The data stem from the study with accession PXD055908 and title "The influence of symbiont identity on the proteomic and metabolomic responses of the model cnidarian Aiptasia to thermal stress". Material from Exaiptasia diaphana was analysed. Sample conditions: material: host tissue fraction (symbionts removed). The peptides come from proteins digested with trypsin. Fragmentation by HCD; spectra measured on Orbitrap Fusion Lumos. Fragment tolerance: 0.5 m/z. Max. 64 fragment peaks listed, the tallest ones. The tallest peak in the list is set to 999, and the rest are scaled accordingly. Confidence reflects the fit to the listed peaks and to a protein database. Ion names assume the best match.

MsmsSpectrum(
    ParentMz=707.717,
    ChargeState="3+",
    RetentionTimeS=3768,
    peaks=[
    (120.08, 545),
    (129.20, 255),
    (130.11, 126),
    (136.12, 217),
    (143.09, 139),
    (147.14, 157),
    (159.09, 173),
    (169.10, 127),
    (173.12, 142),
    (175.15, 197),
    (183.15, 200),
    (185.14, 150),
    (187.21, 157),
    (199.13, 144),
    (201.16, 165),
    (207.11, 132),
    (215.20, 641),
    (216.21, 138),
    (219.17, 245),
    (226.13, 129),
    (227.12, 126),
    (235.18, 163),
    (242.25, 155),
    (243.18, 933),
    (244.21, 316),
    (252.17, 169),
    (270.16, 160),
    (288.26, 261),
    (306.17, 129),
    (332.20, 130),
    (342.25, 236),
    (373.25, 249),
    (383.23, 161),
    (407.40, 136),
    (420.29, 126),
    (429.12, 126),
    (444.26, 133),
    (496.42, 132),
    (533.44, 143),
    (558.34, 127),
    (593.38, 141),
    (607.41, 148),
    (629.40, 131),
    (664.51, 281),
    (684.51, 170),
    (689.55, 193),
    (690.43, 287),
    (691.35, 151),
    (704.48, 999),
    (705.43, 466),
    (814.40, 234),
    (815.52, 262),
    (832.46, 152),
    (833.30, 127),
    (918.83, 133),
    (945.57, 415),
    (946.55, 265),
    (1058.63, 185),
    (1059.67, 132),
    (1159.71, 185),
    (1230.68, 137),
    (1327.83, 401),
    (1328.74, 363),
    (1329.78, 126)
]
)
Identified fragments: y1 +K (147.14), y3 +PE (373.25), y3^2+ (187.21), y5 +PH (607.41), y6 +P (704.48), y7 +Q (832.46), y8 +I (945.57), y9 +I (1058.63), y10 +T (1159.71), y11 +A (1230.68), y12 +P (1327.83), y12^2+ (664.51), b2 +IE (243.18), b3 +V (342.25), b6-H2O (629.40), a2 (215.20), Imm-F (120.08), y6 13C (705.43), y8 13C (946.55), y9 13C (1059.67), y12 13C (1328.74)
Interpretation: IEVFASFPATIIQPPHPEK
Est. probability: 99%
Alternatives: none
Theoretical neutral mass: 2120.1306 Da
Matched intensity: 50%
Bond coverage: 12 of 18
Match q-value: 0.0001
Organism: Exaiptasia diaphana
Residues whose order the peaks leave open: I1-E2, F4-F7, P15-H16, P17-E18